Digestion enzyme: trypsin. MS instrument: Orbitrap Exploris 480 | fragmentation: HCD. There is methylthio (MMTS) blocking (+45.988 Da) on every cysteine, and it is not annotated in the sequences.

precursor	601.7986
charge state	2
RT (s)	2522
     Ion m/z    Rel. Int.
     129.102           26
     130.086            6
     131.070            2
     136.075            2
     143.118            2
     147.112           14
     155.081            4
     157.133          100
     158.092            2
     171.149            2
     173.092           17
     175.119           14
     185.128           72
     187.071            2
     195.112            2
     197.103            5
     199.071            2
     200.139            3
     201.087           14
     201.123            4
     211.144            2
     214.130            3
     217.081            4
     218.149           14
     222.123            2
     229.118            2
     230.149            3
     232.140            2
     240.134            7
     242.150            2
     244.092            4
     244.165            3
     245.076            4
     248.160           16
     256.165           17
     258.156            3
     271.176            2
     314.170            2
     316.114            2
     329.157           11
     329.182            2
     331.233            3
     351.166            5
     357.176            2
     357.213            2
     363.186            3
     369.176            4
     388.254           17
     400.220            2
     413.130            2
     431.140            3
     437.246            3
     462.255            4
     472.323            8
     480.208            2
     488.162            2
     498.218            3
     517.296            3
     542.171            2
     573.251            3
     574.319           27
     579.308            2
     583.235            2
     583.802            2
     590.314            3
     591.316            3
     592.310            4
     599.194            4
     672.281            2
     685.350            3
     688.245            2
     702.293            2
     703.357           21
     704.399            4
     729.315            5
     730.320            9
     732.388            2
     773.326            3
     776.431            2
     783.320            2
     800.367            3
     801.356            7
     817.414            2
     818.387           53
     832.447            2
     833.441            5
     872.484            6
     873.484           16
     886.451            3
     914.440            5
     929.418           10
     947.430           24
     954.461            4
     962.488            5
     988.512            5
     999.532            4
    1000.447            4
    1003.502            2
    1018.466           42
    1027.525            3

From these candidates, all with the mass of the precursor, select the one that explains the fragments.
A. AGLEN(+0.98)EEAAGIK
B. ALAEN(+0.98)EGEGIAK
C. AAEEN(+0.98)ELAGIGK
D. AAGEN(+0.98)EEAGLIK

Final answer: B, ALAEN(+0.98)EGEGIAK. Matches (b and y ions) = 3 for A, 12 for B, 1 for C and 2 for D.

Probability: 99%
Ions assigned:
129.102 y1-H2O
130.086 y1-NH3
147.112 y1
157.133 a2
173.092 AE-CO internal
185.128 b2
187.071 EG internal
200.139 y2-H2O
201.087 AE internal
201.123 y2-NH3
217.081 EN(+0.98)-CO internal
218.149 y2
242.150 GIA internal
244.092 GEG internal
245.076 EN(+0.98) internal
256.165 b3
314.170 LAE internal
316.114 AEN(+0.98) internal
331.233 y3
357.176 GEGI internal
388.254 y4
431.140 EN(+0.98)EG internal
517.296 y5
574.319 y6
685.350 y7-H2O
703.357 y7
801.356 y8-NH3
818.387 y8
929.418 y9-H2O
947.430 y9
1000.447 y10-H2O
1018.466 y10